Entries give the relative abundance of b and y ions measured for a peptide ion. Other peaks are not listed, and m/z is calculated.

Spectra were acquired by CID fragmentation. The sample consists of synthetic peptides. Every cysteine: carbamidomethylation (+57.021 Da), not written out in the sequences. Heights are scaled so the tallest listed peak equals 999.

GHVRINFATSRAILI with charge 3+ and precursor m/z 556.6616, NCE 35
(195.088,67) b2+
(245.186,144) y2+
(294.156,33) b3+
(339.196,78) b6++
(358.270,11) y3+
(412.730,222) b7++
(429.307,22) y4+
(448.248,433) b8++
(450.257,22) b4+
(498.772,122) b9++
(542.288,55) b10++
(585.408,22) y5+
(620.339,55) b11++
(655.857,178) b12++
(672.440,111) y6+
(677.384,67) b6+
(687.914,266) y12++
(712.399,899) b13++
(737.449,500) y13++
(768.942,999) b14++
(773.488,355) y7+
(824.453,44) b7+
(844.525,89) y8+
(895.490,22) b8+
(991.594,11) y9+

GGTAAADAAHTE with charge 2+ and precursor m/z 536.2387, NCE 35
(216.098,27) b3+
(249.108,135) y2+
(287.135,108) b4+
(358.172,270) b5+
(386.167,432) y3+
(412.188,81) b10++
(429.209,324) b6+
(457.204,270) y4+
(462.712,216) b11++
(479.217,135) y10++
(507.728,27) y11++
(528.241,243) y5+
(544.236,27) b7+
(615.273,162) b8+
(643.268,621) y6+
(686.310,270) b9+
(714.305,999) y7+
(785.342,567) y8+
(823.369,216) b10+
(856.380,108) y9+
(924.417,108) b11+

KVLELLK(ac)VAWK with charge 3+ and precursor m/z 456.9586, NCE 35
(147.113,40) y1+
(252.152,80) y4++
(292.194,20) b5++
(333.192,280) y2+
(337.205,240) y5++
(341.255,40) b3+
(348.736,130) b6++
(393.747,170) y6++
(404.229,340) y3+
(433.789,999) b7++
(450.289,60) y7++
(470.297,90) b4+
(483.323,270) b8++
(503.298,679) y4+
(514.811,20) y8++
(518.842,280) b9++
(571.353,20) y9++
(583.381,410) b5+
(611.882,220) b10++
(620.887,10) y10++
(673.403,370) y5+
(696.465,110) b6+
(786.487,40) y6+
(866.571,80) b7+
(1036.677,20) b9+

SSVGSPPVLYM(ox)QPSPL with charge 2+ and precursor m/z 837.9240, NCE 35
(274.140,20) b3+
(316.187,30) y3+
(331.161,10) b4+
(413.239,240) y4+
(418.193,120) b5+
(515.246,100) b6+
(541.298,170) y5+
(612.299,10) b7+
(688.333,490) y6+
(711.367,999) b8+
(824.451,859) b9+
(851.397,599) y7+
(964.481,979) y8+
(987.515,480) b10+
(1063.549,30) y9+
(1134.550,250) b11+
(1160.602,120) y10+
(1257.655,330) y11+
(1262.609,410) b12+
(1401.708,50) y13+
(1446.693,380) b14+

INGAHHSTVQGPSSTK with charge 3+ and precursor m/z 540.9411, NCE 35
(211.616,32) y4++
(228.134,79) b2+
(248.160,32) y2+
(285.156,48) b3+
(335.193,32) y3+
(352.682,63) y7++
(356.193,16) b4+
(359.175,32) b7++
(402.217,63) y8++
(409.699,48) b8++
(422.225,16) y4+
(452.740,63) y9++
(459.233,238) b9++
(493.252,63) b5+
(496.256,63) y10++
(519.277,238) y5+
(523.262,602) b10++
(551.773,79) b11++
(564.786,48) y11++
(576.299,412) y6+
(630.311,32) b6+
(633.315,48) y12++
(668.834,48) y13++
(687.331,190) b14++
(697.345,999) y14++
(704.357,523) y7+
(717.343,32) b7+
(737.855,143) b15++
(754.366,539) y15++
(803.426,48) y8+
(818.390,48) b8+
(917.459,48) b9+

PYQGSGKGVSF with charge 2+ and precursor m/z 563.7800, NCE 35
(166.086,80) y1+
(253.118,400) y2+
(261.123,460) b2+
(269.155,10) y5++
(388.190,20) b8++
(389.182,599) b3+
(409.208,30) y4+
(433.722,60) y9++
(437.725,50) b9++
(446.203,80) b4+
(481.241,190) b10++
(515.254,150) y10++
(533.235,110) b5+
(537.303,60) y5+
(590.257,20) b6+
(594.325,170) y6+
(681.357,150) y7+
(718.352,120) b7+
(738.378,999) y8+
(775.373,40) b8+
(866.437,529) y9+
(874.442,699) b9+
(961.474,110) b10+
(1029.500,110) y10+

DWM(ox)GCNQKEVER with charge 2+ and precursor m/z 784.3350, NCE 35
(304.162,71) y2+
(403.230,143) y3+
(532.273,178) y4+
(560.264,107) y9++
(633.782,178) y10++
(660.367,107) y5+
(666.201,36) b5+
(726.822,999) y11++
(902.469,71) y7+
(908.303,71) b7+
(1119.521,214) y9+
(1165.440,71) b9+
(1264.509,36) b10+
(1393.551,107) b11+

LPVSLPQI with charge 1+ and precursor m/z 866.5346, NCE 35
(310.213,40) b3+
(357.213,999) y3+
(397.245,210) b4+
(470.297,90) y4+
(510.329,929) b5+
(557.329,80) y5+
(607.381,20) b6+
(656.398,10) y6+
(735.440,190) b7+
(753.451,100) y7+

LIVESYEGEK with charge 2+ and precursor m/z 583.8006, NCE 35
(227.175,240) b2+
(326.244,60) b3+
(333.177,30) y3+
(455.286,70) b4+
(462.219,40) y4+
(470.717,170) y8++
(527.259,20) y9++
(542.318,30) b5+
(625.283,70) y5+
(705.382,20) b6+
(712.315,190) y6+
(834.424,20) b7+
(841.357,320) y7+
(940.426,999) y8+
(1020.488,20) b9+
(1053.510,10) y9+

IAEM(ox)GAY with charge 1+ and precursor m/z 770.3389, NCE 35
(314.171,20) b3+
(457.175,120) y4+
(461.206,150) b4+
(518.228,80) b5+
(586.218,150) y5+
(589.265,999) b6+
(657.255,30) y6+

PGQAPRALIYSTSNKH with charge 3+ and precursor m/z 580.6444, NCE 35
(243.127,40) y4++
(283.140,100) b3+
(284.172,30) y2+
(293.651,30) y5++
(304.169,20) b6++
(337.167,60) y6++
(339.688,20) b7++
(354.177,50) b4+
(396.230,140) b8++
(398.215,30) y3+
(418.698,150) y7++
(451.230,10) b5+
(452.772,260) b9++
(475.241,40) y8++
(485.247,70) y4+
(531.783,50) y9++
(534.303,240) b10++
(567.301,90) y10++
(586.294,30) y5+
(607.331,60) b6+
(628.343,40) b12++
(645.352,30) y11++
(671.859,20) b13++
(673.326,260) y6+
(678.368,40) b7+
(693.878,250) y12++
(729.397,290) y13++
(791.452,140) b8+
(793.426,999) y14++
(821.937,350) y15++
(836.390,190) y7+
(904.536,250) b9+
(949.474,30) y8+
(1067.600,80) b10+
(1154.632,20) b11+
(1255.679,20) b12+
(1342.711,20) b13+

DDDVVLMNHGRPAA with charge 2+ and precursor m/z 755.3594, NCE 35
(258.145,111) y3+
(346.088,311) b3+
(414.246,44) y4+
(427.208,44) y8++
(445.157,333) b4+
(471.267,355) y5+
(483.751,111) y9++
(533.285,67) y10++
(544.225,244) b5+
(582.819,511) y11++
(608.326,333) y6+
(626.791,555) b11++
(640.332,577) y12++
(657.309,244) b6+
(675.317,155) b12++
(697.846,666) y13++
(710.836,488) b13++
(722.369,710) y7+
(788.349,67) b7+
(853.410,666) y8+
(902.392,44) b8+
(966.494,999) y9+
(1039.451,311) b9+
(1065.562,444) y10+
(1096.473,67) b10+
(1252.574,377) b11+

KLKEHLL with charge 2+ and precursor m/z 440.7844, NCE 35
(242.186,40) b2+
(245.186,70) y2+
(320.195,10) y5++
(370.281,30) b3+
(375.237,999) b6++
(376.737,280) y6++
(382.245,50) y3+
(511.287,20) y4+
(636.383,50) b5+
(639.382,60) y5+
(752.466,50) y6+

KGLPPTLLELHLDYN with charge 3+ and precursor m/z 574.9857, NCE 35
(296.124,100) y2+
(354.226,20) b7++
(410.768,40) b8++
(411.151,20) y3+
(452.214,30) y7++
(475.289,60) b9++
(508.756,110) y8++
(524.235,10) y4+
(531.832,40) b10++
(565.298,60) y9++
(594.361,10) b6+
(600.361,80) b11++
(656.903,40) b12++
(661.294,10) y5+
(707.445,50) b7+
(714.417,909) b13++
(774.378,20) y6+
(795.948,999) b14++
(797.927,20) y14++
(903.421,110) y7+
(1016.505,80) y8+